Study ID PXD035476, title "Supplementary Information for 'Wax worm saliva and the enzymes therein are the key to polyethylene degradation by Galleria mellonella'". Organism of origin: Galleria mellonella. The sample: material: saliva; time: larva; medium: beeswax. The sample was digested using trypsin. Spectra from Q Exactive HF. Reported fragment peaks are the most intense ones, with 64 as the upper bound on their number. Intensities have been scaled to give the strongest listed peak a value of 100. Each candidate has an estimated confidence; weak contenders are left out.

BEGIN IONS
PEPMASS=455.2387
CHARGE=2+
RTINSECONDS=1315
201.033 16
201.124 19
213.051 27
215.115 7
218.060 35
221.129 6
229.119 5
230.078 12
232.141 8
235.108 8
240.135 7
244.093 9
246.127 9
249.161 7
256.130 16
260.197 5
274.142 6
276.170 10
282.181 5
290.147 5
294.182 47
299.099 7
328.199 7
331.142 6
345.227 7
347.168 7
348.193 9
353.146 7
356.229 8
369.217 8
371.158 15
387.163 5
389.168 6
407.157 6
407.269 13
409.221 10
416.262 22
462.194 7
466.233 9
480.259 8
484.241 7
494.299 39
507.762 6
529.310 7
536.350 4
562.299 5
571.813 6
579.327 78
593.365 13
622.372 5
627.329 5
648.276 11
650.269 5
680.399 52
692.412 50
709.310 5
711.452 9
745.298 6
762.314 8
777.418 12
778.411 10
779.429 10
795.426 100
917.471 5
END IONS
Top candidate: GC(cam)IYALGR - 90%
Molecular formula: C39H64N12O11S
Calculated monoisotopic mass: 908.4538 Da
Precursor mass error: +9.9 ppm
Bond coverage: 5 of 7
Source protein: Uncharacterized protein LOC113510237 (LOC113510237, A0A6J1WFT8)
Order not shown by the fragments: G1-C2, G7-R8
Fragment ions: y5 at 579.327 | y6 at 692.412 | b2 at 218.060 | y4 at 416.262 | int(IYA) at 348.193 | y2 at 232.141 | y2-17 at 215.115 | y3-17 at 328.199 | y3 at 345.227 | b3 at 331.142 | y5-17 at 562.299